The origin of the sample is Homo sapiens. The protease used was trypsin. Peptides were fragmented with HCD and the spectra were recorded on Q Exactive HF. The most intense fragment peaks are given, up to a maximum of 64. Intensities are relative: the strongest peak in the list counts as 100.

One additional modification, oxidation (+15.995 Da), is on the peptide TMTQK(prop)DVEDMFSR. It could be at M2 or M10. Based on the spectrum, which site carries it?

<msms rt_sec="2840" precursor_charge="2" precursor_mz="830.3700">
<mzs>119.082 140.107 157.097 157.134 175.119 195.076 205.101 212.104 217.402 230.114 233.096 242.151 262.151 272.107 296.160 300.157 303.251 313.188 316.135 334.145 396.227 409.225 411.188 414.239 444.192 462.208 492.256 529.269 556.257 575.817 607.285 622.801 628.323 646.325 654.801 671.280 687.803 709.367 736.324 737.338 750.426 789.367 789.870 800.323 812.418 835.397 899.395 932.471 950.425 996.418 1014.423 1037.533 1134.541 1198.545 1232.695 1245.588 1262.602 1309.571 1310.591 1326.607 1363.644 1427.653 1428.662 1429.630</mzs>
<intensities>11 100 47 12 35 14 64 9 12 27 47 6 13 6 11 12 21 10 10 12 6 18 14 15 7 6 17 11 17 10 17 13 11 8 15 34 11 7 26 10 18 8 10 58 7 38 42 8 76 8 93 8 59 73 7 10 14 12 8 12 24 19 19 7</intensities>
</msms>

M10 carries the modification: TMTQK(prop)DVEDM(ox)FSR. Fits M10, not M2: y6 at 800.323, y8 at 1014.423 and y9 at 1198.545.

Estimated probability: 0.90
Annotation: 175.119 [y1], 262.151 [y2], 409.225 [y3], 556.257 [y4], 671.280 [y5], 800.323 [y6], 899.395 [y7], 1014.423 [y8], 1198.545 [y9], 1326.607 [y10], 1427.653 [y11], 233.096 [b2], 334.145 [b3], 462.208 [b4], 646.325 [b5], 492.256 [y4-CH4SO], 607.285 [y5-CH4SO], 736.324 [y6-CH4SO], 835.397 [y7-CH4SO], 950.425 [y8-CH4SO], 996.418 [y8-H2O], 1134.541 [y9-CH4SO], 1262.602 [y10-CH4SO], 1309.571 [y10-NH3], 654.801 [y10-H2O++], 316.135 [b3-H2O], 444.192 [b4-H2O], 205.101 [a2], 212.104 [internal TQ-H2O], 230.114 [internal TQ], 300.157 [internal K(prop)D], 313.188 [internal QK(prop)], 396.227 [internal TQK(prop)-H2O], 414.239 [internal TQK(prop)], 1428.662 [y11 isotope]